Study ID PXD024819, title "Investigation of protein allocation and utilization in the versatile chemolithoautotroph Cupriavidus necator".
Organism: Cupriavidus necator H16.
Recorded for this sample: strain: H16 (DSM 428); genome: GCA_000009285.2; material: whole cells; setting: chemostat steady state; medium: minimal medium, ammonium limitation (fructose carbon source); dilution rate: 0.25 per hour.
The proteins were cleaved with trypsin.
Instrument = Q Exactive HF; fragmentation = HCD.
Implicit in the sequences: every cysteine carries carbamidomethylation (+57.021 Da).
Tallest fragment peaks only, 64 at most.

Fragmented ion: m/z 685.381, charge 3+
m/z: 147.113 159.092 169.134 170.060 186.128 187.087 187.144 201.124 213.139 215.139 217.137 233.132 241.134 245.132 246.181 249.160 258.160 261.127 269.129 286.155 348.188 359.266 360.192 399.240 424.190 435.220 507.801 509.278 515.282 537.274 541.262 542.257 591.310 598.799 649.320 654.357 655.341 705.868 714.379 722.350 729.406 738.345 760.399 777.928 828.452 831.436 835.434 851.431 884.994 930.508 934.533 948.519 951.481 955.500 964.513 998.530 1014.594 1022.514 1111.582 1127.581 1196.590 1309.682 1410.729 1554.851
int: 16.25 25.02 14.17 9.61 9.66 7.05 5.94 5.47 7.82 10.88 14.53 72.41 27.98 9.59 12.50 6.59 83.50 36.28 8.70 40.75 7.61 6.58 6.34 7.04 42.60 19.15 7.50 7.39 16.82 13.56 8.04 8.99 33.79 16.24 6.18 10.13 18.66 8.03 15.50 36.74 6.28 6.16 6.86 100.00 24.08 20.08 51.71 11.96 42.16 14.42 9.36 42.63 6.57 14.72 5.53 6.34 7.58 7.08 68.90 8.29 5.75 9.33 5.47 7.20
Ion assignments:
mz,ion
147.113,y1
246.181,y2
359.266,y3
1014.594,y8
507.801,y8^2+
729.406,y13^2+
1554.851,y14
777.928,y14^2+
828.452,y15^2+
884.994,y16^2+
934.533,y17^2+
286.155,b2
399.240,b3
654.357,b6
258.160,a2
541.262,int PGASLD
159.092,imm(W)
Possible peptides:
- WVLTPGASLDQREEILVK [almost certain, 99%]
Molecular formula: C93H152N24O28 | Bonds covered: 10 of 17 | From protein: Transcriptional regulator (H16_B0222, Q0K4Q1) | Organism: Cupriavidus necator
Apparently also in the isolation window: DLREVFAVQGNLAQPAAEK/3 at m/z 686.03, with y5 515.282, y7 714.379, b6 760.399, b7 831.436, b8 930.508, y10 998.530